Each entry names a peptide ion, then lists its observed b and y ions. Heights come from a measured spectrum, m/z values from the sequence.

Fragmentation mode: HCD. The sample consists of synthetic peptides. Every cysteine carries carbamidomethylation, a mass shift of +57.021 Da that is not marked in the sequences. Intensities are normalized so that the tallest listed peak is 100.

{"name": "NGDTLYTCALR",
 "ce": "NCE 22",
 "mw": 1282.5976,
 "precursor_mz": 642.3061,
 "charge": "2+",
 "peaks": [[172.072, 18, "b2"], [175.119, 9, "y1"], [287.099, 19, "b3"], [288.203, 5, "y2"], [359.240, 4, "y3"], [388.146, 22, "b4"], [499.260, 1, "y8²⁺"], [501.230, 18, "b5"], [519.271, 15, "y4"], [556.774, 1, "y9²⁺"], [585.285, 2, "y10²⁺"], [620.318, 57, "y5"], [664.294, 9, "b6"], [783.382, 100, "y6"], [896.466, 32, "y7"], [997.514, 34, "y8"], [1109.493, 2, "b10"], [1112.541, 9, "y9"], [1169.562, 1, "y10"]]}

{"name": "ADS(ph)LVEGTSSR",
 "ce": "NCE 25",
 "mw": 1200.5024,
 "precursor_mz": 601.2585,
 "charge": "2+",
 "peaks": [[175.119, 2, "y1"], [187.071, 5, "b2"], [262.151, 4, "y2"], [349.183, 13, "y3"], [354.070, 8, "b3"], [368.185, 4, "y7²⁺"], [450.231, 8, "y4"], [467.154, 2, "b4"], [507.252, 46, "y5"], [566.222, 12, "b5"], [636.295, 100, "y6"], [695.265, 3, "b6"], [735.363, 49, "y7"], [848.447, 6, "y8"], [1015.446, 4, "y9"]]}

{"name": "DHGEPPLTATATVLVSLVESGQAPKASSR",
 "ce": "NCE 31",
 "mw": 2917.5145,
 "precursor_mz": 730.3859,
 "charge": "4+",
 "peaks": [[175.119, 13, "y1"], [253.093, 22, "b2"], [310.115, 6, "b3"], [317.135, 12, "b6²⁺"], [349.183, 9, "y3"], [420.220, 13, "y4"], [424.201, 22, "b8²⁺"], [439.157, 38, "b4"], [459.719, 6, "b9²⁺"], [494.762, 25, "y10²⁺"], [510.243, 28, "b10²⁺"], [536.210, 15, "b5"], [545.762, 6, "b11²⁺"], [559.283, 26, "y11²⁺"], [596.286, 31, "b12²⁺"], [608.818, 69, "y12²⁺"], [610.342, 5, "y18³⁺"], [645.368, 58, "y6"], [645.820, 7, "b13²⁺"], [665.360, 39, "y13²⁺"], [702.362, 19, "b14²⁺"], [708.876, 100, "y14²⁺"], [716.405, 30, "y7"], [746.347, 39, "b7"], [751.896, 6, "b15²⁺"], [758.410, 97, "y15²⁺"], [795.412, 6, "b16²⁺"], [814.952, 87, "y16²⁺"], [844.464, 19, "y8"], [847.394, 22, "b8"], [857.454, 6, "b26³⁺"], [864.486, 27, "y17²⁺"], [886.464, 5, "b27³⁺"], [901.485, 31, "y9"], [915.010, 49, "y18²⁺"], [918.432, 28, "b9"], [950.529, 18, "y19²⁺"], [988.517, 40, "y10"], [1001.052, 7, "y20²⁺"], [1090.516, 11, "b11"], [1117.560, 43, "y11"], [1216.628, 23, "y12"], [1403.717, 5, "b14"], [1416.744, 11, "y14"], [1515.812, 5, "y15"]]}

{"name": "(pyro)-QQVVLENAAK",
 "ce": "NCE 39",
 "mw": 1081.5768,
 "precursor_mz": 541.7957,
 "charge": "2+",
 "peaks": [[147.113, 45, "y1"], [218.150, 19, "y2"], [240.098, 100, "b2"], [289.187, 20, "y3"], [339.166, 76, "b3"], [403.230, 30, "y4"], [438.235, 12, "b4"], [532.273, 39, "y5"], [645.357, 73, "y6"], [744.425, 32, "y7"], [843.493, 7, "y8"]]}

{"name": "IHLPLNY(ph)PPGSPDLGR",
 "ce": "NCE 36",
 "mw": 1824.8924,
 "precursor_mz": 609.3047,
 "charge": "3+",
 "peaks": [[175.119, 13, "y1"], [232.140, 15, "y2"], [251.150, 46, "b2"], [279.156, 12, "y5²⁺"], [322.672, 1, "y6²⁺"], [345.224, 52, "y3"], [364.234, 44, "b3"], [399.709, 28, "y8²⁺"], [448.235, 56, "y9²⁺"], [460.251, 13, "y4"], [461.287, 1, "b4"], [466.225, 24, "b7²⁺"], [557.304, 45, "y5"], [574.371, 7, "b5"], [644.336, 20, "y6"], [688.414, 19, "b6"], [701.358, 32, "y7"], [798.410, 100, "y8"], [895.463, 21, "y9"], [931.444, 42, "b7"]]}

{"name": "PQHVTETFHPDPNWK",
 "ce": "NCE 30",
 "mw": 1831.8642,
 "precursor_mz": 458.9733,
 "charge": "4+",
 "peaks": [[147.113, 19, "y1"], [182.092, 7, "b3²⁺"], [226.119, 11, "b2"], [231.627, 4, "b4²⁺"], [282.150, 14, "b5²⁺"], [333.192, 17, "y2"], [346.672, 4, "b6²⁺"], [363.178, 64, "b3"], [378.687, 40, "y6²⁺"], [397.196, 7, "b7²⁺"], [430.535, 10, "b11³⁺"], [447.217, 9, "y7²⁺"], [462.246, 12, "b4"], [539.259, 4, "b9²⁺"], [544.288, 100, "y4"], [563.294, 2, "b5"], [571.275, 9, "y9²⁺"], [587.786, 2, "b10²⁺"], [635.796, 11, "y10²⁺"], [645.299, 12, "b11²⁺"], [659.315, 12, "y5"], [686.320, 15, "y11²⁺"], [692.336, 2, "b6"], [693.826, 4, "b12²⁺"], [735.854, 1, "y12²⁺"], [750.847, 4, "b13²⁺"], [756.367, 36, "y6"], [793.384, 9, "b7"], [893.426, 5, "y7"], [940.452, 8, "b8"], [1040.495, 2, "y8"]]}

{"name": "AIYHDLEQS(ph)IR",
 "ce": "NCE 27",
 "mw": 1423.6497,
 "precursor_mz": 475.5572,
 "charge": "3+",
 "peaks": [[175.119, 37, "y1"], [185.128, 48, "b2"], [288.203, 44, "y2"], [292.134, 7, "y4²⁺"], [300.642, 7, "b5²⁺"], [421.706, 6, "b7²⁺"], [455.201, 18, "y3"], [539.240, 30, "y8²⁺"], [583.260, 10, "y4"], [600.278, 45, "b5"], [620.772, 100, "y9²⁺"], [677.314, 13, "y10²⁺"], [712.303, 9, "y5"], [713.362, 42, "b6"], [940.414, 41, "y7"]]}

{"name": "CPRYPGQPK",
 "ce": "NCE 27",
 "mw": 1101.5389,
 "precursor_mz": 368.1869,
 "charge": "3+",
 "peaks": [[147.113, 7, "y1"], [207.600, 7, "b3²⁺"], [244.166, 51, "y2"], [263.653, 23, "y5²⁺"], [289.131, 7, "b4²⁺"], [366.168, 5, "b6²⁺"], [372.224, 1, "y3"], [414.192, 20, "b3"], [423.235, 11, "y7²⁺"], [429.246, 25, "y4"], [430.198, 3, "b7²⁺"], [471.761, 100, "y8²⁺"], [478.724, 3, "b8²⁺"], [526.298, 38, "y5"], [577.255, 14, "b4"], [689.362, 2, "y6"], [731.329, 7, "b6"], [859.388, 3, "b7"]]}

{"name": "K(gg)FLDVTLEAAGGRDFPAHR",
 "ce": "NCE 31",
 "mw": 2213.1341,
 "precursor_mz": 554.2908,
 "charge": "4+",
 "peaks": [[175.119, 7, "y1"], [240.638, 2, "y4²⁺"], [312.178, 1, "y2"], [314.172, 2, "y5²⁺"], [383.215, 2, "y3"], [390.214, 2, "b2"], [409.724, 3, "b6²⁺"], [478.246, 2, "y8²⁺"], [480.268, 5, "y4"], [503.298, 4, "b3"], [506.757, 34, "y9²⁺"], [530.787, 2, "b8²⁺"], [542.276, 46, "y10²⁺"], [577.794, 87, "y11²⁺"], [618.325, 12, "b4"], [627.336, 7, "y5"], [642.316, 100, "y12²⁺"], [698.858, 37, "y13²⁺"], [717.393, 20, "b5"], [749.381, 12, "y14²⁺"], [794.410, 2, "b14²⁺"], [818.441, 28, "b6"], [856.429, 2, "y16²⁺"], [931.525, 9, "b7"], [1060.567, 2, "b8"]]}

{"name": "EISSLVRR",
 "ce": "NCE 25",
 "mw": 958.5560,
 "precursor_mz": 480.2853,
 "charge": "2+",
 "peaks": [[175.119, 51, "y1"], [243.134, 16, "b2"], [331.220, 3, "y2"], [359.222, 18, "y6²⁺"], [415.764, 100, "y7²⁺"], [430.288, 9, "y3"], [543.373, 4, "y4"], [630.405, 5, "y5"], [717.437, 38, "y6"], [785.452, 44, "b7"]]}

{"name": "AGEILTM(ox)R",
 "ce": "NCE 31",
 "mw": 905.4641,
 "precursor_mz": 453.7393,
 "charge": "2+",
 "peaks": [[129.066, 44, "b2"], [175.119, 10, "y1"], [258.108, 75, "b3"], [268.647, 6, "y4²⁺"], [322.154, 10, "y2"], [325.189, 8, "y5²⁺"], [371.193, 11, "b4"], [423.202, 64, "y3"], [536.286, 100, "y4"], [649.370, 41, "y5"], [778.413, 7, "y6"], [835.434, 10, "y7"]]}

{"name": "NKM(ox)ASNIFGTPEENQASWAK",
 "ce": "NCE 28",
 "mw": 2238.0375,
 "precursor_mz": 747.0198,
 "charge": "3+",
 "peaks": [[147.113, 9, "y1"], [218.150, 9, "y2"], [243.145, 3, "b2"], [388.192, 4, "b7²⁺"], [390.181, 8, "b3"], [404.229, 9, "y3"], [461.218, 4, "b4"], [490.237, 4, "b9²⁺"], [491.261, 12, "y4"], [540.761, 4, "b10²⁺"], [562.298, 13, "y5"], [580.273, 100, "y10²⁺"], [630.796, 10, "y11²⁺"], [662.293, 22, "b6"], [690.357, 13, "y6"], [775.377, 63, "b7"], [804.400, 18, "y7"], [922.445, 18, "b8"], [933.442, 17, "y8"], [979.467, 16, "b9"], [1062.485, 20, "y9"], [1080.514, 21, "b10"], [1159.538, 85, "y10"], [1317.607, 16, "y12"]]}

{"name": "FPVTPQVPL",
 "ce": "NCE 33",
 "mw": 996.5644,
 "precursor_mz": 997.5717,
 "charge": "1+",
 "peaks": [[229.155, 50, "y2"], [245.128, 33, "b2"], [328.223, 31, "y3"], [344.197, 32, "b3"], [445.245, 100, "b4"], [542.297, 4, "b5"], [553.334, 39, "y5"], [654.382, 8, "y6"], [670.356, 52, "b6"], [769.424, 54, "b7"]]}

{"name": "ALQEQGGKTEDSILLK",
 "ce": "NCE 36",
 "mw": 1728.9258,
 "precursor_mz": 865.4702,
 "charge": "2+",
 "peaks": [[147.113, 94, "y1"], [185.128, 56, "b2"], [260.197, 100, "y2"], [313.187, 55, "b3"], [373.281, 52, "y3"], [442.230, 33, "b4"], [486.365, 5, "y4"], [573.397, 40, "y5"], [579.275, 9, "b11²⁺"], [622.791, 11, "b12²⁺"], [627.310, 9, "b6"], [679.333, 3, "b13²⁺"], [684.331, 5, "b7"], [688.424, 12, "y6"], [709.380, 8, "y13²⁺"], [773.410, 9, "y14²⁺"], [812.426, 9, "b8"], [817.467, 10, "y7"], [913.474, 9, "b9"], [918.514, 31, "y8"], [1042.516, 9, "b10"], [1046.609, 4, "y9"], [1103.631, 19, "y10"], [1157.543, 12, "b11"], [1160.652, 51, "y11"], [1244.575, 31, "b12"], [1288.711, 10, "y12"], [1357.659, 14, "b13"], [1417.753, 13, "y13"]]}